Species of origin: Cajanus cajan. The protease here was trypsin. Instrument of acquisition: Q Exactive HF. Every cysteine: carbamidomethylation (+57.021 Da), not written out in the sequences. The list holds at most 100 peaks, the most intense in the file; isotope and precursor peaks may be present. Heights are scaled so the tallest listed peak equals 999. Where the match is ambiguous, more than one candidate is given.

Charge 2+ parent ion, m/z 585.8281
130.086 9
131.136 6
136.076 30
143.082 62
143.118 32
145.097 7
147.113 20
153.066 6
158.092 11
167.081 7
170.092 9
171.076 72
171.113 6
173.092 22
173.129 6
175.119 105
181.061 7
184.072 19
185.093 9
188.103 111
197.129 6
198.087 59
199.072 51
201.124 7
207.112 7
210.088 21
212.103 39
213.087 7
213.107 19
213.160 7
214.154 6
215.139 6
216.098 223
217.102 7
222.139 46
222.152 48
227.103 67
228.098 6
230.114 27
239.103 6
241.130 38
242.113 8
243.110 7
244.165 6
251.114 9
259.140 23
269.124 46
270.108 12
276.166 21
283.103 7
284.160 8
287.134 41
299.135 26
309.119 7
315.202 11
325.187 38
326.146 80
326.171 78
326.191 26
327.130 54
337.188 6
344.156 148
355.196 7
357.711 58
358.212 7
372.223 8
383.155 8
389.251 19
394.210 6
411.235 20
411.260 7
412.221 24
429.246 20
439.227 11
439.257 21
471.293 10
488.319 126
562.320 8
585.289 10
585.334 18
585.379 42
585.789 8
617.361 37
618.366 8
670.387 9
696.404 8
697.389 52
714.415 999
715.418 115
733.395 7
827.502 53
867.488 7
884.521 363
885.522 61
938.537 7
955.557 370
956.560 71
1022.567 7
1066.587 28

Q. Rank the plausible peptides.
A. NTAGIPEVLTR (0.99)

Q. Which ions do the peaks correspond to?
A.
m/z 143.118: int(GI-CO)
m/z 145.097: int(TA-CO)
m/z 158.092: y1-NH3
m/z 171.113: int(GI)
m/z 173.092: int(TA)
m/z 175.119: y1
m/z 188.103: a2
m/z 197.129: int(LT-H2O)
m/z 198.087: b2-H2O
m/z 199.072: b2-NH3
m/z 212.103: int(TAG-H2O)
m/z 213.160: int(VL)
m/z 215.139: int(LT)
m/z 216.098: b2
m/z 217.102: b2 iso1
m/z 227.103: int(PE)
m/z 230.114: int(TAG)
m/z 259.140: a3
m/z 269.124: b3-H2O
m/z 270.108: b3-NH3
m/z 276.166: y2
m/z 287.134: b3
m/z 326.146: b4-H2O
m/z 326.171: int(PEV)
m/z 327.130: b4-NH3
m/z 344.156: b4
m/z 357.711: y6²⁺
m/z 358.212: y6²⁺ iso1
m/z 372.223: y3-NH3
m/z 389.251: y3
m/z 439.227: b5-H2O
m/z 439.257: int(IPEV)
m/z 471.293: y4-NH3
m/z 488.319: y4
m/z 617.361: y5
m/z 618.366: y5 iso1
m/z 696.404: y6-H2O
m/z 697.389: y6-NH3
m/z 714.415: y6
m/z 715.418: y6 iso1
m/z 827.502: y7
m/z 867.488: y8-NH3
m/z 884.521: y8
m/z 885.522: y8 iso1
m/z 938.537: y9-NH3
m/z 955.557: y9
m/z 956.560: y9 iso1

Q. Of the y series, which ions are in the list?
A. y1, y2, y3, y4, y5, y6, y7, y8 and y9.

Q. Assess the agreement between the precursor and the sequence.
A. The deviation from the calculated m/z of 585.8275 is +1.0 ppm.

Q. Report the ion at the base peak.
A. mz=714.415; ion=y6; description=the last 6 residues (PEVLTR), charge 1+